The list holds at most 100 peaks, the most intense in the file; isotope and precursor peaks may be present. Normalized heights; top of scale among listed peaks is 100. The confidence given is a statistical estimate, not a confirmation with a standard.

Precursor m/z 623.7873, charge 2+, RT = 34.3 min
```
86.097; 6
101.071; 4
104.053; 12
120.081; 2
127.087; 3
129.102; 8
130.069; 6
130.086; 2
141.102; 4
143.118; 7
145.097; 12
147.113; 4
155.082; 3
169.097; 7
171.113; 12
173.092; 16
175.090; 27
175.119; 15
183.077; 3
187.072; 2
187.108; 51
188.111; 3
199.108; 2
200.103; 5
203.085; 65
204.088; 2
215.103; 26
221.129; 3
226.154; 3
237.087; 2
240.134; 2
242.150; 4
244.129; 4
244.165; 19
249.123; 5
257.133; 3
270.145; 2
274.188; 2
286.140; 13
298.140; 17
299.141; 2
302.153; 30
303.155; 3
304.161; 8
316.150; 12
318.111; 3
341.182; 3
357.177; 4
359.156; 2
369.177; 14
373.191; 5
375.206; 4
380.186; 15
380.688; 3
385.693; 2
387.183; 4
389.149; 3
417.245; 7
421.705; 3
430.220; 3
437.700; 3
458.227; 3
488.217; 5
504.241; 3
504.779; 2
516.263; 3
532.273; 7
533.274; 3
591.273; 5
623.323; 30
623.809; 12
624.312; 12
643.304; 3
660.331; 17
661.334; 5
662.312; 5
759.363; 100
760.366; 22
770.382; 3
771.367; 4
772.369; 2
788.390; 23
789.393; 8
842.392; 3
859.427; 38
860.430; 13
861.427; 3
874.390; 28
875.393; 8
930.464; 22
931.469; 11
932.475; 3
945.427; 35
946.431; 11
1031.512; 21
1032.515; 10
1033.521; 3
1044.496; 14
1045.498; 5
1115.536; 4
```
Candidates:
* MAVADPASAEER [99%]
Chemical formula: C50H83N15O20S | Cleavages seen: 10 of 11 | Precursor neutral mass: 1245.560 Da
Ion assignments: immonium M at 104.053 | internal-PA-CO at 141.102 | internal-AV-CO at 143.118 | internal-PA at 169.097 | internal-AV at 171.113 | a2 at 175.090 | y1 at 175.119 | internal-AD at 187.072 | b2 at 203.085 | b2+i at 204.088 | internal-AVA at 242.150 | internal-VAD at 286.140 | b3 at 302.153 | b3+i at 303.155 | y2 at 304.161 | internal-AVAD at 357.177 | internal-ASAE at 359.156 | b4 at 373.191 | y7²⁺ at 380.186 | y7²⁺+i at 380.688 | y8²⁺ at 437.700 | b5 at 488.217 | y4 at 504.241 | y5 at 591.273 | y6 at 662.312 | y7 at 759.363 | y7+i at 760.366 | y8 at 874.390 | y8+i at 875.393 | y9 at 945.427 | y9+i at 946.431 | y10 at 1044.496 | y10+i at 1045.498 | y11 at 1115.536

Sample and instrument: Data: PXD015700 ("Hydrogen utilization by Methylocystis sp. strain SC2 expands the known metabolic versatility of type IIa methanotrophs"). Derived from Methylocystis hydrogenophila. The sample: strain: SC2; material: cells. Protease used: trypsin. Run on Q Exactive.